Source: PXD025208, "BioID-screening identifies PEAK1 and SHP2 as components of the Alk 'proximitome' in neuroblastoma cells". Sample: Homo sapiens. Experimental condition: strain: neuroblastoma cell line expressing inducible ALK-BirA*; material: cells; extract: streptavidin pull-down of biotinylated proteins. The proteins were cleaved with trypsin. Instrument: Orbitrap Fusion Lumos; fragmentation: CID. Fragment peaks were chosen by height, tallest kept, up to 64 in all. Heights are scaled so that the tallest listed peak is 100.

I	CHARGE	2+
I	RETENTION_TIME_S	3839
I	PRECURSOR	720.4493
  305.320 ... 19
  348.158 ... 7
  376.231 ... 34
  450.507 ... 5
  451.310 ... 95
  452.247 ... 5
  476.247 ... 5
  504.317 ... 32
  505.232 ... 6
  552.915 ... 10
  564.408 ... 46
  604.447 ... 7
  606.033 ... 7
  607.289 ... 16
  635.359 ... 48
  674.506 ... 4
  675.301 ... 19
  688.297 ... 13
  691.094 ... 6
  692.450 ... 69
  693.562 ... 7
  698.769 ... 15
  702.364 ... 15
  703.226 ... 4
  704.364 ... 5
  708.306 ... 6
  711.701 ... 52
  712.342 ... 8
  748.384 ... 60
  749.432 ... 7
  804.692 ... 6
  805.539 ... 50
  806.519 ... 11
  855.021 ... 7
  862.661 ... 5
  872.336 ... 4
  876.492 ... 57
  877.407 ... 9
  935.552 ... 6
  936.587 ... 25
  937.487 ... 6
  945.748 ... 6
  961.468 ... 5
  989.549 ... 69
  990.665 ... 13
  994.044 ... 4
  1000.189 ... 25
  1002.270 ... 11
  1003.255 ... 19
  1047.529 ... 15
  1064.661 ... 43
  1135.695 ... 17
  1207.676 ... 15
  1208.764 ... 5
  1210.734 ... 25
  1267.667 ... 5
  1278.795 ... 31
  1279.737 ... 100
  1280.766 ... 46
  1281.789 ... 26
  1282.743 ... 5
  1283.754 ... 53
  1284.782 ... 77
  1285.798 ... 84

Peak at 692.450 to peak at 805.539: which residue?
A residue mass of 113.084, that of leucine or isoleucine (L/I), matches the observed gap of 113.089.

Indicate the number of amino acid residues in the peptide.
7 residues in total.

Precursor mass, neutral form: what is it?
Neutral mass = 2 × (m/z − 1.00728) = 1438.884 Da.

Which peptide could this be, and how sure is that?
1) [TMTpro]-AQMIQIK[TMTpro] (prob. 99%)

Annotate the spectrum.
451.31: y1 | 504.32: b2 | 564.41: y2 | 635.36: b3 | 692.45: y3 | 805.54: y4 | 876.49: b5 | 936.59: y5 | 989.55: b6 | 1064.66: y6

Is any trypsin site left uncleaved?
Missed cleavages: none.